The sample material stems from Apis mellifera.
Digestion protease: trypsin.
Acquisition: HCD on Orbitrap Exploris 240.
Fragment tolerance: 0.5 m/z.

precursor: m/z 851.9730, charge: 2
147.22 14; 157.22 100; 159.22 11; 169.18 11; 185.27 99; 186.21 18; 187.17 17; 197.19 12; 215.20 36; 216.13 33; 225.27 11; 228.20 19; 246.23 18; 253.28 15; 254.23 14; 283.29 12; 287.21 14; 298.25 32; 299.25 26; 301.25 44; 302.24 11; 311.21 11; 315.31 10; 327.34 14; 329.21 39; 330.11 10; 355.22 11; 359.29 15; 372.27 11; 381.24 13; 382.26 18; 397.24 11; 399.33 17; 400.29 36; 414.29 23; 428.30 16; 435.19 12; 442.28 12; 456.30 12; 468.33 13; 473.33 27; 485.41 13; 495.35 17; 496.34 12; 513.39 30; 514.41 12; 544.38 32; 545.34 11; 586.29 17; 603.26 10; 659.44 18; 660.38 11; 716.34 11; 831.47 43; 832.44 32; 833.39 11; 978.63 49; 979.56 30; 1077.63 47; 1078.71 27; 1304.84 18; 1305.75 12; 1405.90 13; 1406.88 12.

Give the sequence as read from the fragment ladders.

With a charge of 2+, the precursor at m/z 851.9730 amounts to 1701.931 Da as a neutral molecule.

Start at 19.018 (water plus a proton) and follow the y series from the C-terminus:
y1 147.22: +128.20 = K/Q
y2 246.23: +99.01 = V
y3 359.29: +113.06 = L/I
y4 473.33: +114.04 = N
y5 544.38: +71.05 = A
y6 659.44: +115.06 = D
y8 831.47: +172.03 = tentatively A + T, or D + G, order unknown
y9 978.63: +147.16 = F
y10 1077.63: +99.00 = V
y 1304.84: +227.21 = tentatively A + R, or K/Q + V, or L/I + N, order unknown
y 1405.90: +101.06 = T
Step from the final y ion to the whole peptide (MH+): 297.04 = residues not identified by this step

The b ladder begins at 1.007 (a proton) and is read from the N-terminus:
b2 185.27: +184.26 = tentatively A + L/I, or P + S, order unknown
b3 298.25: +112.98 = L/I
b4 399.33: +101.08 = T
b5 456.30: +56.97 = G
b6 513.39: +57.09 = G

Across the two ladders, b 513.39 to the complement of y 1077.63: 112.93 = L/I

Result: [184.26 Da]LTGGLVF[172.03 Da]DANLV(K/Q), incomplete where a mass is shown. L stands for leucine or isoleucine, which have the same mass.

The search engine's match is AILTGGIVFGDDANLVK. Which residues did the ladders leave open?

- AI: calculated 184.121, observed 184.26
- GD: calculated 172.048, observed 172.03
The peptide's calculated mass is 1701.930 Da.

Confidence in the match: firm, 99%
Labelled peaks: 147.22 [y1 +K], 246.23 [y2 +V], 359.29 [y3 +L], 473.33 [y4 +N], 544.38 [y5 +A], 659.44 [y6 +D], 831.47 [y8 +GD], 978.63 [y9 +F], 1077.63 [y10 +V], 1304.84 [y13 +GGI], 1405.90 [y14 +T], 185.27 [b2 +AI], 298.25 [b3 +L], 399.33 [b4 +T], 456.30 [b5 +G], 513.39 [b6 +G], 228.20 [y2-H2O], 381.24 [b4-H2O], 495.35 [b6-H2O], 157.22 [a2], 428.30 [a5], 485.41 [a6], 514.41 [b6 M+1], 545.34 [y5 M+1], 979.56 [y9 M+1], 1078.71 [y10 M+1], 1305.75 [y13 M+1], 1406.88 [y14 M+1]